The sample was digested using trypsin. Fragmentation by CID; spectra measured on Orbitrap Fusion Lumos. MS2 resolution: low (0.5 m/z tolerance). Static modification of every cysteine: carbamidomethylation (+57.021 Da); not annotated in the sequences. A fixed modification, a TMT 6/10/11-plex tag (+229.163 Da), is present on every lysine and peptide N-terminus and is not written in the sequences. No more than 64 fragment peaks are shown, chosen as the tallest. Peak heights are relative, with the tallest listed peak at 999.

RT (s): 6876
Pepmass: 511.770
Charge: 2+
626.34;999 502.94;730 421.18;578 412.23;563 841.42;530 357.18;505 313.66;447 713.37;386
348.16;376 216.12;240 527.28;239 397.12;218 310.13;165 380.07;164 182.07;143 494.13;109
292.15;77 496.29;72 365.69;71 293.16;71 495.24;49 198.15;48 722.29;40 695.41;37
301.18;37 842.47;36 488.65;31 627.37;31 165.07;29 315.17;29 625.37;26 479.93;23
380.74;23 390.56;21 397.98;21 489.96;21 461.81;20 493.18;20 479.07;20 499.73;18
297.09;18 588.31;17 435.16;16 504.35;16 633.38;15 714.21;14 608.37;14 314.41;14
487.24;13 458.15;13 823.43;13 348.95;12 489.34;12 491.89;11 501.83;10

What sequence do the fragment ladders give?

The 2+ precursor ion, m/z 511.770, has neutral mass 1021.525 Da.

Reading the y ions from the C-terminus, with water plus a proton (19.018) as the start:
y1 182.07: +163.05 = Y
y2 310.13: +128.06 = Q
y3 397.12: +86.99 = S
y4 496.29: +99.17 = V
y5 625.37: +129.08 = E
y6 722.29: +96.92 = P
Gap between the last y ion and the whole peptide (MH+): 300.24 = A with the terminal +229.16

b series from the N-terminal end, starting value H+ (1.007):
b1 301.18: +300.17 = A with the terminal +229.16
b3 527.28: +226.10 = maybe E + P, or L/I + L/I; order not shown
b4 626.34: +99.06 = V
b5 713.37: +87.03 = S
b6 841.42: +128.05 = Q
Spacing between the final b ion and MH+ minus water: 163.10 = Y

The matching sequence is APEVSQY, which has a calculated mass of 1021.528 Da.

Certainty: 99%
Peaks accounted for:
mz,ion
626.34,b4
502.94,precursor-18^2
841.42,b6
713.37,b5
527.28,b3
397.12,y3
310.13,y2
380.07,y3-17
182.07,y1
292.15,y2-18
496.29,y4
722.29,y6
695.41,b5-18
301.18,b1
842.47,b6+i
627.37,b4+i
165.07,y1-17
625.37,y5
397.98,y3+i
714.21,b5+i